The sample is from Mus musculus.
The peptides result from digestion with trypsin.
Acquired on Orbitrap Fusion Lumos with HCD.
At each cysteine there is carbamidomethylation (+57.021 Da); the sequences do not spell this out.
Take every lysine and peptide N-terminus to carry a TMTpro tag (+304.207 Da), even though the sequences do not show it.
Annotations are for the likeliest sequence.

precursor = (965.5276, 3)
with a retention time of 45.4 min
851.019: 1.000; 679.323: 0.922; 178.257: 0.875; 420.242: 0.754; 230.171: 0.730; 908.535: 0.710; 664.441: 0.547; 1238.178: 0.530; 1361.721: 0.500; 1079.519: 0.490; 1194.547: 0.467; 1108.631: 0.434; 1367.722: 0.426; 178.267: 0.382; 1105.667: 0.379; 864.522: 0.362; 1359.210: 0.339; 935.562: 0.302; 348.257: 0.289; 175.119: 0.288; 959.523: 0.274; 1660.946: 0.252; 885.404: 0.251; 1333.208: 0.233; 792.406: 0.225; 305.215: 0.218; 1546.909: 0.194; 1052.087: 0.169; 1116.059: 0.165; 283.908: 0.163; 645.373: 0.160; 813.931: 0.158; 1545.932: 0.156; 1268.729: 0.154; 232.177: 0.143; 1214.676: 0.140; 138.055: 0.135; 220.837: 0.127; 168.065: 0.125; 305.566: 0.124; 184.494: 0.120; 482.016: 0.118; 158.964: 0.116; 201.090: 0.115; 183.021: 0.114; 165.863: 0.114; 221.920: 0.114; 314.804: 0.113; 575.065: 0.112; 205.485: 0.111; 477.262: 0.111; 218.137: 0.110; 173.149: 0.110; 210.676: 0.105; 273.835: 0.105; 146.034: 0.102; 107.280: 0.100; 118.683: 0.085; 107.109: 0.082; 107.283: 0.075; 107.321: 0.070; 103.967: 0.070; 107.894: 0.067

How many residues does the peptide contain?
Its length is 19 residues.

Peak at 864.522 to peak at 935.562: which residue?
Observed 71.040, residue mass 71.037, matched to alanine (A).

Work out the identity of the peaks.
  175.119 y1
  305.215 whole tag
  420.242 b1
  477.262 b2
  664.441 y3
  679.323 b4
  792.406 b5
  813.931 b10 2+
  851.019 y10 2+
  864.522 y5
  908.535 y11 2+
  935.562 y6
  959.523 prec-H2O 3+
  1052.087 y14 2+
  1079.519 b8
  1105.667 y8
  1108.631 y15 2+
  1194.547 b9
  1238.178 y18 2+
  1268.729 y9

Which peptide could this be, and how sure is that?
{"DGSDITAN[Deamidated]DKYGLAAEGKR": 0.99}

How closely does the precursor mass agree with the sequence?
The calculated value is m/z 965.5274, and the resulting error is +0.2 ppm.

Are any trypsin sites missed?
missed=2; after K10 and K18.

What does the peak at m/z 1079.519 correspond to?
m/z: 1079.519 | Ion: b8 | Description: the first 8 residues (DGSDITAN), charge 1+

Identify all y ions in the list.
y1, y3, y5, y6, y8, y9, y10, y11, y14, y15 and y18.